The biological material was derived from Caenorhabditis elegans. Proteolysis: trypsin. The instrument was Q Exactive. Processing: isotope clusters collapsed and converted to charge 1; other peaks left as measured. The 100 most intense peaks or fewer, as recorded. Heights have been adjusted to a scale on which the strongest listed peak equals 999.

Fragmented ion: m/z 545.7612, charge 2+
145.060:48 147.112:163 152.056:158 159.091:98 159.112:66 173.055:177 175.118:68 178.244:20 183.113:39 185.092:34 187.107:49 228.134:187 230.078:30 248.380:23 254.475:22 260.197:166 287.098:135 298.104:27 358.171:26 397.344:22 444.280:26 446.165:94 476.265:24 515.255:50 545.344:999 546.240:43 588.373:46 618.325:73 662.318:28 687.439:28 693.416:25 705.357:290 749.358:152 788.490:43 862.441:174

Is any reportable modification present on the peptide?
No.

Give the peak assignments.
147.11 (y1 +K) | 260.20 (y2 +L) | 618.33 (y5 +GWD) | 705.36 (y6 +S) | 173.06 (b2 +DG) | 230.08 (b3 +G) | 287.10 (b4 +G) | 145.06 (a2) | 159.11 (VS-CO internal) | 187.11 (VS internal) | 446.17 (SGWD internal) | 159.09 (imm(W))

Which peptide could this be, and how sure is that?
DGGGVSGWDLK [0.99]